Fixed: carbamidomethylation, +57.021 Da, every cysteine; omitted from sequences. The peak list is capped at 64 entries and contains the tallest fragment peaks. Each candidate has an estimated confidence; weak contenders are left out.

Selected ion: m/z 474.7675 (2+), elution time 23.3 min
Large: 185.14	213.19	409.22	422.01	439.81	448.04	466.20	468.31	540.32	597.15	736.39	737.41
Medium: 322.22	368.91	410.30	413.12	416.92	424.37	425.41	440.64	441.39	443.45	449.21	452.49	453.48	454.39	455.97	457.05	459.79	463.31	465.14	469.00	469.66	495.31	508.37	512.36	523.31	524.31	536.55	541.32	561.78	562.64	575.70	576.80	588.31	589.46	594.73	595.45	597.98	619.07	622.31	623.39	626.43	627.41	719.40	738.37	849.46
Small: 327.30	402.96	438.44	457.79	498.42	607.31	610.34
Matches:
  VLNNVSFR | almost certain
Modified residues: none
Chemical formula: C42H69N13O12
Monoisotopic mass: 947.5189 Da
Error: +1.7 ppm
Residues whose order the peaks leave open: F7-R8
Fragment matches: y6+ 736.39; y3+ 409.22; p-H2O++ 466.20; y6+ 13C 737.41; a2+ 185.14; b2+ 213.19; b5+ 540.32; y5+ 622.31; y3+ 13C 410.30; y7++ 425.41; y4+ 508.37; b5-NH3+ 523.31; y6++ 368.91; y2+ 322.22; b5+ 13C 541.32; a5+ 512.36; y5+ 13C 623.39; b4+ 441.39; y7+ 849.46; b5-NH3+ 13C 524.31; y6-NH3+ 719.40; b3+ 327.30; b6-NH3+ 610.34

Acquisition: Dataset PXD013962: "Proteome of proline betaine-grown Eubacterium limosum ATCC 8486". Source organism: Eubacterium limosum. Experimental condition: strain: ATCC 8486; material: cells; medium: defined medium with 50 mM proline betaine; treatment: growth substrate proline betaine. Cleaved with trypsin. The peptides were measured on Orbitrap Fusion. Fragment tolerance: 0.5 m/z.